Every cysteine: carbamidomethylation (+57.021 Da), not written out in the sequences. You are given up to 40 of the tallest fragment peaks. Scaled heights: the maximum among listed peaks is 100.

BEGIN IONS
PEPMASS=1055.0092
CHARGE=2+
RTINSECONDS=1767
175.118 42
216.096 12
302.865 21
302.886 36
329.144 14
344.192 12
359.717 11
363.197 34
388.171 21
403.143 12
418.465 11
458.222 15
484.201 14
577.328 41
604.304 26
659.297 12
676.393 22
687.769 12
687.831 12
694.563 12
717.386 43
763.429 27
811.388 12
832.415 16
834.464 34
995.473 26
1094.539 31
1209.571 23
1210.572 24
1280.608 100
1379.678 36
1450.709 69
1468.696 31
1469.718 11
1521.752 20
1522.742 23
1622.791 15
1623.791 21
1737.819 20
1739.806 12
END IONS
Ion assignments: 175.118 y1, 604.304 y5, 717.386 y6, 832.415 y7, 995.473 y8, 1094.539 y9, 1209.571 y10, 1280.608 y11, 1379.678 y12, 1450.709 y13, 1521.752 y14, 1622.791 y15, 1737.819 y16, 216.096 b3, 659.297 b8, 811.388 b10-H2O, 329.144 int GGVD, 1210.572 y10 13C, 1623.791 y15 13C
Interpretation: GTGGVDTAAVADVYDISNIDR (confidence 99%)
PTMs: none
Monoisotopic mass: 2108.0022 Da
Precursor mass error: +0.8 ppm
Matched intensity: 57%
Bond coverage: 14 of 20
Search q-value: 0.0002
Taxon: Mus musculus
Precursor neutral mass: 2108.004 Da
Stretches of unproven order: G1-G3, G4-V5, S17-D20

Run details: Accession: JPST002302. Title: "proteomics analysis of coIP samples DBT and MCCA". Organism: Mus musculus. The peptides come from proteins digested with trypsin. Fragmentation: HCD; instrument: Q Exactive.